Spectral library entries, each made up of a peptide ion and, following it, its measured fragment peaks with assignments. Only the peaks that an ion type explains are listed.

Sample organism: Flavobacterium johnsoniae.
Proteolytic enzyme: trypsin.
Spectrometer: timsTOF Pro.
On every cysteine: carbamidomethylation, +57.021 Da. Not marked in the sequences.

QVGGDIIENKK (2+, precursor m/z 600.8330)
275.211 [7] <y2>
325.155 [13] <b4-17>
343.161 [6] <int GGDI>
389.252 [12] <y3>
439.190 [6] <b5-18>
440.176 [8] <b5-17>
487.272 [32] <y9^2>
518.294 [21] <y4>
570.293 [11] <b6>
591.830 [100] <prec-18^2>
613.361 [6] <y5-18>
614.342 [8] <y5-17>
631.374 [26] <y5>
666.347 [4] <b7-17>
859.489 [26] <y7>
908.448 [5] <b9-18>
916.512 [6] <y8>
973.531 [77] <y9>
1036.537 [10] <b10-18>
Probability correct: 99%